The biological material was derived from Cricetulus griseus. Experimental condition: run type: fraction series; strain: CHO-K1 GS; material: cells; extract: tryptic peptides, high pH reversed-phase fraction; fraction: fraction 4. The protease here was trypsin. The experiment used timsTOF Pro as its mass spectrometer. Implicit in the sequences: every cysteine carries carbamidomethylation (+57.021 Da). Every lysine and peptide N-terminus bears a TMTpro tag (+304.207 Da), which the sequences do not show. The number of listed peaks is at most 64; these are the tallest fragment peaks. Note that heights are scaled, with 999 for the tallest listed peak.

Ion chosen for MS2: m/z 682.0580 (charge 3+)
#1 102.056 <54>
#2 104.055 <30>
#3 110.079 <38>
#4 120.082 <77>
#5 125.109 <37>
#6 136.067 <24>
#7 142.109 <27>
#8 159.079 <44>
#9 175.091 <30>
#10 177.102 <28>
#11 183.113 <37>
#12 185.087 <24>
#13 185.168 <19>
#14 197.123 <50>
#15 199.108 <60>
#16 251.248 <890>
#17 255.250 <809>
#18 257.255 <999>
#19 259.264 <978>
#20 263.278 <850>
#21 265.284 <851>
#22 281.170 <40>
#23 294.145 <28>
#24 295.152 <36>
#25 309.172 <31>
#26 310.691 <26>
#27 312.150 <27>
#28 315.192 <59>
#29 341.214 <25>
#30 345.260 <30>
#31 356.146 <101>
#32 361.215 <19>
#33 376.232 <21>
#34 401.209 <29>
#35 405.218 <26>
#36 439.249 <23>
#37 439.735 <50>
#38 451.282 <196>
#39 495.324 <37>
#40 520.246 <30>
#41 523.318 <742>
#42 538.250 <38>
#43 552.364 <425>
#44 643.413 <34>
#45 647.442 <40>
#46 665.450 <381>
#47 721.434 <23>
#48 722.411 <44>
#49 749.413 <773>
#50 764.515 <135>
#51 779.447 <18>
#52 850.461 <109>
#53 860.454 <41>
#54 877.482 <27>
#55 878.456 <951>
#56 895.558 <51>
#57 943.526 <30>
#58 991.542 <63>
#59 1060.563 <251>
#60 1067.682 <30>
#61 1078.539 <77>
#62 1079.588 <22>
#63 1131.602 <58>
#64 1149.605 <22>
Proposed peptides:
1. FAPEEISAMVLTK	0.99
PTMs: only the fixed ones
Elemental formula: C81[13C]14H156N16[15N]4O26S
Calculated mass: 2043.1571 Da
Bond coverage: 8 of 12
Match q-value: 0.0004
Observed mass: 2043.152 Da
Termini: one end was not made by the enzyme
Peak labels: y2 552.36, y3 665.45, y4 764.52, y5 895.56, b2 523.32, b4 749.41, b5 878.46, b6 991.54, b8 1149.61, y3-H2O 647.44, b7-H2O 1060.56, b8-H2O 1131.60, a2 495.32, a5 850.46, internal-PEE 356.15, E immonium 102.06, F immonium 120.08